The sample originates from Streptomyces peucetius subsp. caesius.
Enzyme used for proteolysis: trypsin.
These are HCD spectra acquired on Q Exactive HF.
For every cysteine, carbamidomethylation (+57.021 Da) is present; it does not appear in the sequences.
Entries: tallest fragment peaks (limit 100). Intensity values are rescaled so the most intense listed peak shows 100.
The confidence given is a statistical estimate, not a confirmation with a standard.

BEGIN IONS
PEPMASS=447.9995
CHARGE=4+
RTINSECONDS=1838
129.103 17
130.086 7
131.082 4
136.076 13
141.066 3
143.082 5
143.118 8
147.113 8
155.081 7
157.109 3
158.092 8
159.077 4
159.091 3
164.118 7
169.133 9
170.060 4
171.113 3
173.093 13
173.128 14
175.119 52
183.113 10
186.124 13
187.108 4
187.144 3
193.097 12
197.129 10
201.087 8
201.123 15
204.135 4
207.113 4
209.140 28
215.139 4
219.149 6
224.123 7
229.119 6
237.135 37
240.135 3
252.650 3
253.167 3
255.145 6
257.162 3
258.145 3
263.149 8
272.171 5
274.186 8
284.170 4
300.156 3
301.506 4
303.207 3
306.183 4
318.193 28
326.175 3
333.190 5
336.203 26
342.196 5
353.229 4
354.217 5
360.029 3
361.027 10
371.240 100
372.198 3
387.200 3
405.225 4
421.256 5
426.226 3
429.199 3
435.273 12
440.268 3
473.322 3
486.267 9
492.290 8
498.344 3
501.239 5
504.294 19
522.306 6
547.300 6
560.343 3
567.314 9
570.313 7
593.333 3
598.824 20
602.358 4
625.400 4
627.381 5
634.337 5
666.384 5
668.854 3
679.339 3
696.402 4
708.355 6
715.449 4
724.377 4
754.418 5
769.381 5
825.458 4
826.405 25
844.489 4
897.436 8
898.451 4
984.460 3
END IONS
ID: HVVVSAGGTREPLDPVR
Estimated probability: 99%
Monoisotopic mass: 1787.9642 Da
Precursor error: +2.6 ppm
Explained intensity: 56%
Bond coverage: 12 of 16
Organism: Streptomyces peucetius
Order not fixed by the main ion series: H1-V2, G8-R10, P12-L13
Explained peaks:
175.119  y1
274.186  y2
371.240  y3
186.124  y3(2+)
486.267  y4
696.402  y6
825.458  y7
570.313  y10(2+)
598.824  y11(2+)
634.337  y12(2+)
237.135  b2
336.203  b3
435.273  b4
522.306  b5
593.333  b6
547.300  b11(2+)
157.109  y1-H2O
158.092  y1-NH3
257.162  y2-NH3
353.229  y3-H2O
354.217  y3-NH3
668.854  y13-H2O(2+)
318.193  b3-H2O
504.294  b5-H2O
252.650  b5-H2O(2+)
209.140  a2
131.082  int. SA-CO
141.066  int. SA-H2O
159.077  int. SA
169.133  int. PV-CO
187.108  int. VS
197.129  int. PV
201.123  int. LD-CO
229.119  int. LD
240.135  int. VSA-H2O
258.145  int. VSA
372.198  int. GGTR
387.200  int. TRE